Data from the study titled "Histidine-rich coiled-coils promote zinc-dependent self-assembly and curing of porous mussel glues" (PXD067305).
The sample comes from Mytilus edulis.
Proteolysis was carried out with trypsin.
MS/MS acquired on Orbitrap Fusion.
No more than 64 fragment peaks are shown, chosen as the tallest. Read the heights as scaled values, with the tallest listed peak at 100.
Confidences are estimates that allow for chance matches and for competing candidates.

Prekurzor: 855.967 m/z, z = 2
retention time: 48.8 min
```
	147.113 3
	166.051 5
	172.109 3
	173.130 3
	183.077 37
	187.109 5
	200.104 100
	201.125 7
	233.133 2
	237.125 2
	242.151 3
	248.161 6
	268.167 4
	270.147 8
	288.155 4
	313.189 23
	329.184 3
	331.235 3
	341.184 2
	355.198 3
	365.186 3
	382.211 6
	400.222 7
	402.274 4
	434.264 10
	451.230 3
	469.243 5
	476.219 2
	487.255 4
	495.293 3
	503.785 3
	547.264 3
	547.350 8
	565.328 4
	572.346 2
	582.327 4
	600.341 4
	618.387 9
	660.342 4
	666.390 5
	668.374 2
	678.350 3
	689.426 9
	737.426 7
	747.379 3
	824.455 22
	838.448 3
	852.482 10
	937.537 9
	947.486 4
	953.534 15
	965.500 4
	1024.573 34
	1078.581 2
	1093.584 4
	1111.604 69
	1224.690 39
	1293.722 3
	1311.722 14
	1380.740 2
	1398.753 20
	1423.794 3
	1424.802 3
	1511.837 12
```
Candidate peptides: {"AQLSSLSATYAALK[Carboxymethyl]TK": 0.75}
Precursor neutral mass: 1709.919 Da
Fragment matches:
```
	147.113 3 "y1"
	166.051 5 "?"
	172.109 3 "a2"
	173.130 3 "int LS-CO"
	183.077 37 "b2-NH3"
	187.109 5 "?"
	200.104 100 "b2"
	201.125 7 "int LS"
	233.133 2 "?"
	237.125 2 "?"
	242.151 3 "int QL"
	248.161 6 "y2"
	268.167 4 "?"
	270.147 8 "int K[Carboxymethyl]T-H2O"
	288.155 4 "int K[Carboxymethyl]T"
	313.189 23 "b3"
	329.184 3 "int QLS"
	331.235 3 "?"
	341.184 2 "?"
	355.198 3 "?"
	365.186 3 "?"
	382.211 6 "b4-H2O"
	400.222 7 "b4"
	402.274 4 "?"
	434.264 10 "y3"
	451.230 3 "?"
	469.243 5 "b5-H2O"
	476.219 2 "?"
	487.255 4 "b5"
	495.293 3 "?"
	503.785 3 "y9-H2O++"
	547.264 3 "?"
	547.350 8 "y4"
	565.328 4 "?"
	572.346 2 "a6"
	582.327 4 "b6-H2O"
	600.341 4 "b6"
	618.387 9 "y5"
	660.342 4 "?"
	666.390 5 "?"
	668.374 2 "?"
	678.350 3 "?"
	689.426 9 "y6"
	737.426 7 "?"
	747.379 3 "?"
	824.455 22 "?"
	838.448 3 "?"
	852.482 10 "y7"
	937.537 9 "?"
	947.486 4 "?"
	953.534 15 "y8"
	965.500 4 "?"
	1024.573 34 "y9"
	1078.581 2 "?"
	1093.584 4 "y10-H2O"
	1111.604 69 "y10"
	1224.690 39 "y11"
	1293.722 3 "y12-H2O"
	1311.722 14 "y12"
	1380.740 2 "y13-H2O"
	1398.753 20 "y13"
	1423.794 3 "?"
	1424.802 3 "?"
	1511.837 12 "y14"
```